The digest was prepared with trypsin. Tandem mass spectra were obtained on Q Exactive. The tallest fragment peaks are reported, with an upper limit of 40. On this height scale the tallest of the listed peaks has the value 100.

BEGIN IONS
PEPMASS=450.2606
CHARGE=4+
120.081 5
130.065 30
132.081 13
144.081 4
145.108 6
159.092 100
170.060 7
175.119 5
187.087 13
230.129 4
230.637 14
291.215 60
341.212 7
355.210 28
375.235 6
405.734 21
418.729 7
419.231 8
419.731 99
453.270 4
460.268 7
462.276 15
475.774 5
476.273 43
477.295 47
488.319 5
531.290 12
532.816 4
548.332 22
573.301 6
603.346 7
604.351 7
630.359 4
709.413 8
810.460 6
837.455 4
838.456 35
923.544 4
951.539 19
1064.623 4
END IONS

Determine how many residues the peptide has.
Number of residues: 10.

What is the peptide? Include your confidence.
[iTRAQ4plex]-K[iTRAQ4plex]YEELLWAWK[iTRAQ4plex]
Conf.: 99%
Alternative assignments: nothing close

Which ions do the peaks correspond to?
159.092 (imm(W)); 419.731 (b4(2+)); 291.215 (y1); 477.295 (y2); 476.273 (b5(2+)); 838.456 (b4); 355.210 (b3(2+)); 548.332 (y3); 951.539 (b5); 230.637 (y2-17(2+)); 709.413 (b3); 460.268 (y2-17); 810.460 (a4); 145.108 (intact tag); 923.544 (a5); 532.816 (b6(2+)); 1064.623 (b6)

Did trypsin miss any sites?
Total missed: 1 (after K1).